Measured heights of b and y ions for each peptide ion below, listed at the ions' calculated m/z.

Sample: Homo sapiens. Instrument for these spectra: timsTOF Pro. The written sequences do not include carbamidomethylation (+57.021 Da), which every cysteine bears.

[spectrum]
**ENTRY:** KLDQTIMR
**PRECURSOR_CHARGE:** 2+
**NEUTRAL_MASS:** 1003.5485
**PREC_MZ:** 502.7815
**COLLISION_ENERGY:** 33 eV
# Mass  intensity  label
306.159  61  y2
419.243  33  y3
485.272  100  b4
520.291  29  y4
648.350  57  y5
763.377  100  y6
876.461  60  y7

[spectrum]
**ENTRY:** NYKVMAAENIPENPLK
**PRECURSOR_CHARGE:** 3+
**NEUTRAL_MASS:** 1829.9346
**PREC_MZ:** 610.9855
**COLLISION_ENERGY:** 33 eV
# Mass  intensity  label
357.250  45  y3
505.277  43  b4
636.317  51  b5
697.388  100  y6
707.354  72  b6
778.392  57  b7
907.434  20  b8
1021.477  40  b9
1053.557  21  y9

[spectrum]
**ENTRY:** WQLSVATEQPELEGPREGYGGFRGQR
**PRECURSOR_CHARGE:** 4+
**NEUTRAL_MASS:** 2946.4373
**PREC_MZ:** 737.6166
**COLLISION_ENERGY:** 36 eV
# Mass  intensity  label
315.145  100  b2
360.199  57  y3
428.229  68  b3
515.261  75  b4
516.300  8  y4
663.369  62  y5
839.924  27  y15^2
915.457  7  b8
952.972  43  y17^2
1081.522  38  y19^2
1167.565  36  y21^2

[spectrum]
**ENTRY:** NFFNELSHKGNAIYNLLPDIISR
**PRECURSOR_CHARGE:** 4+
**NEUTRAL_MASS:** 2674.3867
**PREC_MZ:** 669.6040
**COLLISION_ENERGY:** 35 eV
# Mass  intensity  label
262.119  70  b2
350.703  74  y6^2
375.235  76  y3
409.187  52  b3
488.319  64  y4
523.230  58  b4
603.346  90  y5
700.399  100  y6
813.483  45  y7
875.421  77  b15^2
931.963  78  b16^2

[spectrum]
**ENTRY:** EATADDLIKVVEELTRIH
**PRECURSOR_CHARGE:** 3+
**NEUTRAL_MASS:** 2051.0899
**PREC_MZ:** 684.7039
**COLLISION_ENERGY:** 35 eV
# Mass  intensity  label
449.243  60  y7^2
498.777  100  y8^2
526.310  31  y4
612.359  43  y10^2
639.394  40  y5
668.901  24  y11^2
716.310  47  b7
768.436  34  y6
782.956  42  y13^2
829.394  26  b8
840.470  23  y14^2
875.989  66  y15^2
897.479  41  y7
926.512  61  y16^2
957.489  42  b9
996.547  23  y8

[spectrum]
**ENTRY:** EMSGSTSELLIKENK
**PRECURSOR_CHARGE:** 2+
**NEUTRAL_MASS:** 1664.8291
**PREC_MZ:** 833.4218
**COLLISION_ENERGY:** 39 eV
# Mass  intensity  label
390.198  58  y3
492.176  46  b5
518.293  100  y4
593.224  23  b6
744.461  61  y6
857.545  63  y7
922.382  96  b9
986.588  67  y8
1073.620  74  y9
1174.668  65  y10
1405.753  69  y13

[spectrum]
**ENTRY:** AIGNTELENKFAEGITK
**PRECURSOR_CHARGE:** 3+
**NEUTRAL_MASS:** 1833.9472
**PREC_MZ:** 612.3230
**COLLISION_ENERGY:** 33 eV
# Mass  intensity  label
248.160  100  y2
418.266  35  y4
547.309  58  y5
568.801  73  y10^2
609.312  90  b11^2
618.346  42  y6
625.343  64  y11^2
689.864  52  y12^2
740.388  52  y13^2
765.414  54  y7
797.410  58  y14^2
825.920  65  y15^2
893.509  30  y8
1007.552  59  y9
1136.595  34  y10

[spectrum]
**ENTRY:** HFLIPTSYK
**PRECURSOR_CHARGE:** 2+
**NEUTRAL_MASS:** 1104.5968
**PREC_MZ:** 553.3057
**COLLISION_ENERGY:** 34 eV
# Mass  intensity  label
310.176  45  y2
398.219  54  b3
498.256  16  y4
511.303  100  b4
595.309  48  y5
709.403  39  b6
968.545  18  y8

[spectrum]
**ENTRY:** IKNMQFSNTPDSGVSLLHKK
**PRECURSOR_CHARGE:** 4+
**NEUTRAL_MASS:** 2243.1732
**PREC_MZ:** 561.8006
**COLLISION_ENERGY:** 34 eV
# Mass  intensity  label
412.267  52  y3
484.798  100  y9^2
590.838  68  y11^2
615.328  30  b5
638.435  35  y5
641.362  47  y12^2
725.467  32  y6
881.557  9  y8
968.589  17  y9
1083.616  28  y10
1180.668  7  y11

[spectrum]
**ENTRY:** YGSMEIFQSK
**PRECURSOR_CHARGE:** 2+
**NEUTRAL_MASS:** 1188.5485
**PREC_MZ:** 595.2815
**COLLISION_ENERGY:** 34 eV
# Mass  intensity  label
308.124  100  b3
509.272  70  y4
568.207  90  b5
751.398  75  y6
1026.492  72  y9

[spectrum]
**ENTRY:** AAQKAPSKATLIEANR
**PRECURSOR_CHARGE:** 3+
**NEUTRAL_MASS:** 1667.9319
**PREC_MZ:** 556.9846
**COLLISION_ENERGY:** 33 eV
# Mass  intensity  label
360.199  51  y3
399.235  94  b4
427.248  34  b9^2
470.272  53  b5
489.242  44  y4
508.298  51  y9^2
600.341  100  y11^2
602.326  35  y5
635.859  15  y12^2
715.410  46  y6
816.457  47  y7
887.495  46  y8
1102.621  29  y10
1199.674  36  y11